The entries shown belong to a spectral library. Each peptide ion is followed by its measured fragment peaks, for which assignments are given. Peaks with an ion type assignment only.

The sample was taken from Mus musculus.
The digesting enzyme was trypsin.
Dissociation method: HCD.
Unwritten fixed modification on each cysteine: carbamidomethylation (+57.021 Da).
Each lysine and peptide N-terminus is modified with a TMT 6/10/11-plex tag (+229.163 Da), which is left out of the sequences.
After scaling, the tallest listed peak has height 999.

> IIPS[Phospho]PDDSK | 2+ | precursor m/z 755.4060
185.09	16	int. PD-CO
213.09	13	int. PD
230.17	838	whole tag
265.06	24	int. PS[Phospho]
315.26	365	a1
343.26	999	b1
376.28	114	y1
395.71	19	y5 2+
428.34	124	a2
430.22	23	y6-H3PO4 2+
445.30	26	y2-H2O
456.34	620	b2
463.31	381	y2
560.33	16	y3-H2O
578.34	182	y3
622.41	136	b4-H3PO4
676.34	11	y4-NH3
693.36	32	y4
706.42	210	p-H3PO4 2+
772.41	30	y5-H2O
790.42	272	y5
859.44	69	y6-H3PO4
949.52	21	b7-H3PO4
956.49	300	y7-H3PO4
1069.58	26	y8-H3PO4
Match confidence: 99%

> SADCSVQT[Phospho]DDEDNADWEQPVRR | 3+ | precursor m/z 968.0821
101.07	228	Imm-Q
102.06	46	Imm-E
112.09	280	Imm-R-NH3
157.11	48	y1-H2O
158.09	112	y1-NH3
159.09	263	Imm-W
175.12	768	y1
186.09	54	int. NA
230.17	917	whole tag
264.17	61	y4 2+
289.21	60	a1
316.13	46	int. WE
317.20	142	b1
319.69	59	y5-NH3 2+
328.20	121	y5 2+
353.23	59	int. PVR
360.24	54	a2
388.24	119	b2
392.73	44	y6 2+
477.25	41	y7-NH3 2+
485.77	999	y7 2+
503.27	637	b3
510.32	334	y4-NH3
527.34	125	y4
578.80	43	y9 2+
627.31	105	y10-NH3 2+
635.82	496	y10 2+
638.38	221	y5-NH3
663.30	115	b4
693.33	55	y11 2+
732.32	219	b5-H2O
749.35	133	y12-NH3 2+
750.33	51	b5
757.85	138	y12 2+
767.42	63	y6-NH3
784.45	41	y6
815.36	109	y13 2+
831.39	191	b6-H2O
849.40	42	b6
953.50	40	y7-NH3
970.52	157	y7
1068.52	63	y8-NH3
1534.62	43	b12-H3PO4
Match confidence: 95%

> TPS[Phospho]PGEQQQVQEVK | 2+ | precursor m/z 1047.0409
101.07	62	Imm-Q
230.17	999	whole tag
303.22	217	a1
331.22	539	b1
376.28	465	y1
475.35	241	y2
497.29	388	b3-H3PO4
604.39	64	y3
732.45	312	y4
831.51	78	y5
Match confidence: 99%

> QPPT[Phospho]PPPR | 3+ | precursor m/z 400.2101
175.12	177	y1
230.17	127	whole tag
233.64	24	y4 2+
254.16	23	y2-H2O
255.15	22	y2-NH3
272.17	39	y2
330.23	164	a1
352.20	39	y3-NH3
358.23	999	b1
369.23	251	y3
466.28	183	y4
549.32	82	y5-H3PO4
646.37	83	y6-H3PO4
Match confidence: 99%